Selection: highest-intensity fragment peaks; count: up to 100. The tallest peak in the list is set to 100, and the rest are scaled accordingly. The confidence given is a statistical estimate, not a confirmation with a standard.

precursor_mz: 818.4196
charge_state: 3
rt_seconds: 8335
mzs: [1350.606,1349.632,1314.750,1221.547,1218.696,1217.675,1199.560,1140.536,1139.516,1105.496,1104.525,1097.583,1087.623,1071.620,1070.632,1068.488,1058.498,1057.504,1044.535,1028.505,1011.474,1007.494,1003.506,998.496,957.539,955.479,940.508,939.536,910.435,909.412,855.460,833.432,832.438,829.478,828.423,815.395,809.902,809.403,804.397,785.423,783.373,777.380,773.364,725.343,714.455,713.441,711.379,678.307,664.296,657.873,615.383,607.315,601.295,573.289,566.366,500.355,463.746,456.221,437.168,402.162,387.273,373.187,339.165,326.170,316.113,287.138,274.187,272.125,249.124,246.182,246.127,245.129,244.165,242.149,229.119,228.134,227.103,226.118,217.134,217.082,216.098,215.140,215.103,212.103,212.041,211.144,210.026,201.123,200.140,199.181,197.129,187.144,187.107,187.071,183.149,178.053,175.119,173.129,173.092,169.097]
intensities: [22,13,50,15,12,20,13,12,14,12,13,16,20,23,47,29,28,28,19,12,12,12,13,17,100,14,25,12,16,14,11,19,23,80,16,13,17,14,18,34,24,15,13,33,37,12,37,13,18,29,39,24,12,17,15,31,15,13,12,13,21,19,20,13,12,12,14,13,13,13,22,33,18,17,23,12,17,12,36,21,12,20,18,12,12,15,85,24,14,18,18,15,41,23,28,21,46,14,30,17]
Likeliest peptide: VDTGQYLTC(cam)TPFLQDVDLIVR
Confidence: very strong
Mods: carbamidomethylation on C9 | Chemical formula: C109H173N27O35S | Monoisotopic mass: 2452.2308 Da | Error: +2.5 ppm | Explained intensity: 32% | Cleavages seen: 14 of 20 | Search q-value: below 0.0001
Peak labels:
y(1) 175.119
a(2) 187.107
b(2) 215.103
y(2) 274.187
int(TGQ) 287.138
y(3) 387.273
int(DTGQ) 402.162
y(4) 500.355
y(5) 615.383
y(11)(2+) 657.873
b(6) 664.296
y(6) 714.455
b(7) 777.380
y(7) 829.478
y(8)-H2O 939.536
y(8)-NH3 940.508
y(8) 957.539
y(9) 1070.632
b(10) 1139.516
y(10) 1217.675
y(11) 1314.750

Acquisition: The sample was prepared from Arabidopsis thaliana. Conditions of this sample: material: seedlings, GFP immunoprecipitate. Proteins were digested with trypsin. Instrument for these spectra: Q Exactive Plus.